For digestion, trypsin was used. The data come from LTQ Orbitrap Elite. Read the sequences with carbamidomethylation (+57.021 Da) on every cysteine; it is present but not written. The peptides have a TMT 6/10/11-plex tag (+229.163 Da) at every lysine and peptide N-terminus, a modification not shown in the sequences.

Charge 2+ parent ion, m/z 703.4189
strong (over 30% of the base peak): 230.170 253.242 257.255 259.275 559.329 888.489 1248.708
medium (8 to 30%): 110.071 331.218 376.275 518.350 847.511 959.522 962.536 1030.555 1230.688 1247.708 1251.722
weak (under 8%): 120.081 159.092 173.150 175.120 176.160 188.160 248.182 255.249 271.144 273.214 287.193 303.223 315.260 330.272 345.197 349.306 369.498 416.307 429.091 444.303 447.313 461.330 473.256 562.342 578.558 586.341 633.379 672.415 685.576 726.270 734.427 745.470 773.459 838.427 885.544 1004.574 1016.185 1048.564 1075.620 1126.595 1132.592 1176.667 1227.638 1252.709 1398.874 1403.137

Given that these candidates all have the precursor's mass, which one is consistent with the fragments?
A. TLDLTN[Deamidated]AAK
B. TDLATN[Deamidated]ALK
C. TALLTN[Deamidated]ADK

A fits best. Counting the matched b and y ions gives 16 for A, 6 for B and 6 for C.

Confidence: firm
Marked peaks: 230.170 tag ion, 303.223 a1, 331.218 b1, 376.275 y1, 416.307 a2, 444.303 b2, 447.313 y2, 473.256 y7-NH3++, 518.350 y3, 559.329 b3, 633.379 y4, 672.415 b4, 734.427 y5, 745.470 a5, 773.459 b5, 847.511 y6, 888.489 b6, 959.522 b7, 962.536 y7, 1030.555 b8, 1075.620 y8